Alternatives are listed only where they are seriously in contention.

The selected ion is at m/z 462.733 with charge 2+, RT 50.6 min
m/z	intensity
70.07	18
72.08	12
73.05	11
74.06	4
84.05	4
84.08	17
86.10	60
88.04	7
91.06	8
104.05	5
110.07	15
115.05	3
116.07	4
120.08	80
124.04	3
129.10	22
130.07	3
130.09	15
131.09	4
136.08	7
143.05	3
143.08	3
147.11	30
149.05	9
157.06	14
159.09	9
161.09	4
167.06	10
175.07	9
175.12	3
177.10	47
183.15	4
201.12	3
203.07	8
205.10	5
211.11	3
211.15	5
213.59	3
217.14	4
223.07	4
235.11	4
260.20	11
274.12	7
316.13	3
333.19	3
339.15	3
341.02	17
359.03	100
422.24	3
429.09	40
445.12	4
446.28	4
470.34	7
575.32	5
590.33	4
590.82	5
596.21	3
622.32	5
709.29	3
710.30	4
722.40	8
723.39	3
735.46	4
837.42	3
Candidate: SDFEWLK - probable
Modified residues: none
Calculated mass: 923.4389 Da
Bonds covered: 6 of 6
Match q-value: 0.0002
Species: Homo sapiens
Termini: one end was not made by the enzyme
Fragment annotation:
  84.05 imm(E-H2O)
  84.08 imm(K-NH3)
  86.10 imm(L/I)
  88.04 imm(D)
  120.08 imm(F)
  129.10 y(1)-H2O
  130.09 y(1)-NH3
  147.11 y(1)
  159.09 imm(W)
  175.07 a(2)
  203.07 b(2)
  260.20 y(2)
  446.28 y(3)
  575.32 y(4)
  722.40 y(5)
  837.42 y(6)

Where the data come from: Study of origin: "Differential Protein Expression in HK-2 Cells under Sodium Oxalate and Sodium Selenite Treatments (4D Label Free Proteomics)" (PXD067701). The specimen is from Homo sapiens. Experimental condition: strain: HK-2; material: cells. Enzyme used for proteolysis: trypsin. Tandem mass spectra were obtained on Q Exactive by means of HCD fragmentation.